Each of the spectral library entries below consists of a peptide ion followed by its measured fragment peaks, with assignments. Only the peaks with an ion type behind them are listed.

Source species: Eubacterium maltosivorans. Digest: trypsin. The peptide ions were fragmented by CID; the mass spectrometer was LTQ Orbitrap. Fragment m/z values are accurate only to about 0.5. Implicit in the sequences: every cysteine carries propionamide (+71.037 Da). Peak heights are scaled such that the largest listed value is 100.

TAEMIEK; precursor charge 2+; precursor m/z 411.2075
129.09: 3 "y1-H2O"
145.10: 24 "a2"
147.02: 3 "y1"
173.05: 33 "b2"
301.97: 2 "b3"
402.15: 40 "prec-H2O²⁺"
528.21: 2 "b5-H2O"
546.16: 4 "b5"
649.32: 100 "y5"
650.49: 18 "y5 13C"
675.22: 4 "b6"
720.24: 5 "y6"
Confidence in the match: very high

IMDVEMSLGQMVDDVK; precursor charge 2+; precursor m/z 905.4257
361.15: 4 "y3"
560.29: 2 "a5"
575.26: 16 "y5"
588.22: 11 "b5"
691.08: 5 "a6"
706.34: 28 "y6"
719.07: 12 "b6"
788.13: 17 "b7-H2O"
806.10: 7 "b7"
834.31: 13 "y7"
891.27: 100 "y8"
892.08: 3 "y8 13C"
919.08: 19 "b8"
976.40: 13 "b9"
1004.37: 27 "y9"
1074.54: 3 "y10-NH3"
1091.61: 31 "y10"
1104.15: 24 "b10"
1205.42: 4 "y11-NH3"
1222.56: 25 "y11"
1235.32: 18 "b11"
1334.43: 27 "b12"
1351.65: 25 "y12"
1449.32: 18 "b13"
1645.80: 4 "b15-H2O"
Confidence in the match: very high

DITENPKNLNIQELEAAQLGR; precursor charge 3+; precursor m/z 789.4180
345.28: 14 "y3"
473.22: 19 "y4"
544.37: 14 "y5"
615.46: 19 "y6"
626.80: 11 "b11²⁺"
744.69: 32 "y7"
755.33: 42 "b13²⁺"
770.46: 12 "a7"
776.10: 13 "y14-H2O²⁺"
780.33: 33 "b7-H2O"
912.36: 15 "b16²⁺ or b8"
947.50: 62 "b17²⁺"
1011.41: 67 "b18²⁺"
1025.54: 11 "b9"
1068.20: 100 "b19²⁺"
1069.99: 11 "y19²⁺"
1096.80: 90 "b20²⁺"
1114.62: 11 "y10"
1622.79: 10 "b14"
Confidence in the match: very high

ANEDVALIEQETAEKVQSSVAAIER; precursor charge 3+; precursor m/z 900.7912
417.33: 27 "y3"
559.35: 58 "y5"
600.12: 35 "b6"
809.28: 41 "y15²⁺"
826.20: 24 "b8"
832.16: 17 "y8"
839.11: 16 "y23³⁺"
870.86: 73 "b16²⁺"
938.16: 75 "y17²⁺"
960.64: 28 "y9"
994.74: 100 "y18²⁺"
1051.40: 42 "y19²⁺"
1066.30: 24 "b10-NH3"
1071.57: 38 "b20²⁺"
1086.40: 30 "y20²⁺"
1098.02: 18 "b21-H2O²⁺"
1136.33: 41 "y21²⁺"
1142.90: 23 "b22²⁺"
1194.02: 34 "y22²⁺"
1198.88: 36 "b23²⁺"
1212.41: 48 "b11"
1258.15: 28 "y23²⁺"
Confidence in the match: very high

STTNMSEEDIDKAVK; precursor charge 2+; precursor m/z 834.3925
560.42: 80 "y5"
740.45: 67 "y13²⁺"
917.82: 28 "y8"
995.49: 48 "b9"
1046.76: 100 "y9"
1108.30: 35 "b10"
1133.79: 52 "y10"
1264.59: 21 "y11"
Confidence in the match: very high